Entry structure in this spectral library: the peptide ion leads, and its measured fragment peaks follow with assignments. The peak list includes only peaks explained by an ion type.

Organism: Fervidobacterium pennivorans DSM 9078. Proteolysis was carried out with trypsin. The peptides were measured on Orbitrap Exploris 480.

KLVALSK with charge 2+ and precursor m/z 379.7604
129.1022	100.0 y1-18
130.0863	15.9 y1-17
143.1179	2.4 int(VA-28)
147.1128	23.7 y1
157.1336	1.6 int(AL-28)
171.1126	6.7 int(VA)
185.1286	1.9 int(AL)
185.1646	3.5 int(LV-28)
201.1234	2.8 y4-17^2+
213.1598	6.0 int(LV)
214.1912	2.1 a2
216.1343	10.7 y2-18
217.1175	1.2 y2-17
224.1761	3.2 b2-18
225.1596	9.4 b2-17
234.1458	32.2 y2
242.1848	3.9 b2
272.1611	2.8 int(ALS)
284.1968	19.1 int(LVA)
313.2615	1.4 a3
323.2429	2.4 b3-18
324.2304	3.1 b3-17
329.2180	1.9 y3-18
341.2554	3.2 b3
347.2289	13.1 y3
371.2473	20.3 p-17^2+
395.2652	3.7 b4-17
397.2795	3.0 int(LVAL)
400.2549	1.2 y4-18
412.2943	3.8 b4
418.2655	18.7 y4
497.3820	1.8 a5
499.3223	2.7 y5-18
508.3480	1.6 b5-17
517.3344	38.4 y5
525.3747	4.1 b5
612.4057	2.8 b6
630.4182	37.5 y6
Certainty: very high, 99%